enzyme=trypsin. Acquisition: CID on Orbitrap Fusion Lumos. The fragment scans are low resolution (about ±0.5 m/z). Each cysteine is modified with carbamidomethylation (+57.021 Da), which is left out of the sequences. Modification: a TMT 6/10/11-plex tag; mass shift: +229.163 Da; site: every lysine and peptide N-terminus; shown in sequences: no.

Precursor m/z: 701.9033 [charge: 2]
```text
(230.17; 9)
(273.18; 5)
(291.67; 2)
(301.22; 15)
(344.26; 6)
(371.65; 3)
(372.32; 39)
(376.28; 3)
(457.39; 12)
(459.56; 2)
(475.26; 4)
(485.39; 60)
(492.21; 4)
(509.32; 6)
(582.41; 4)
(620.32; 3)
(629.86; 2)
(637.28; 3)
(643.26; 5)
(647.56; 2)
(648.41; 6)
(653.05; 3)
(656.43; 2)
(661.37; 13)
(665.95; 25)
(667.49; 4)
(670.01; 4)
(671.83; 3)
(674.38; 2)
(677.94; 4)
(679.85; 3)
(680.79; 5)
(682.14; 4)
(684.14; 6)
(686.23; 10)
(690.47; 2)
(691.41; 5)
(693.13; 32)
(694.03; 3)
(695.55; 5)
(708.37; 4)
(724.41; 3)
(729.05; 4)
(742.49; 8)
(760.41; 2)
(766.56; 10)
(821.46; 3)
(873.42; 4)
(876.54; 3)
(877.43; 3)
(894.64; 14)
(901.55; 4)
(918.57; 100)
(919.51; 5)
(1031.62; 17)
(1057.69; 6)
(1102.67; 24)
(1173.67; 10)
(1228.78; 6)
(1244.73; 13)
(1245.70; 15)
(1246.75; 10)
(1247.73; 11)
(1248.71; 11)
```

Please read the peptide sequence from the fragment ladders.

The precursor is at m/z 701.9033, its charge is 2+, and its neutral mass is 1401.792 Da.

We read the y series from the C-terminus, starting from water plus a proton (19.018):
y(n) 509.32: +490.30 = residues not identified by this step
y(n) 637.28: +127.96 = Q
y(n) 708.37: +71.09 = A
y(n) 821.46: +113.09 = L/I
y(n) 918.57: +97.11 = P
y(n) 1031.62: +113.05 = L/I
y(n) 1102.67: +71.05 = A
The last y ion falls 300.13 short of MH+, which corresponds to A with the terminal +229.16

Reading from the N-terminal end, the b series starts at a proton (1.007):
b1 301.22: +300.21 = A with the terminal +229.16
b2 372.32: +71.10 = A
b3 485.39: +113.07 = L/I
b4 582.41: +97.02 = P
b5 695.55: +113.14 = L/I
b6 766.56: +71.01 = A
b7 894.64: +128.08 = Q
b8 1057.69: +163.05 = Y
b10 1228.78: +171.09 = a gap consistent with G + N
From the last b ion to the whole peptide (MH+, less water): 156.01 = R

Putting the steps together: AALPLAQY[171.09 Da]R. This is not a full sequence. Read L as L or I.

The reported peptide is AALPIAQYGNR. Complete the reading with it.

GN weighs 171.064, for the gap of 171.09.
Total: 1401.793 Da calculated, 1401.792 Da from the precursor.

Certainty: 99%
Annotated peaks:
509.32 → y4
637.28 → y5
708.37 → y6
821.46 → y7
918.57 → y8
1031.62 → y9
1102.67 → y10
301.22 → b1
372.32 → b2
485.39 → b3
582.41 → b4
695.55 → b5
766.56 → b6
894.64 → b7
1057.69 → b8
1228.78 → b10
492.21 → y4-NH3
620.32 → y5-NH3
691.41 → y6-NH3
901.55 → y8-NH3
876.54 → b7-H2O
273.18 → a1
344.26 → a2
457.39 → a3
667.49 → a5
693.13 → precursor-H2O²⁺
919.51 → y8+i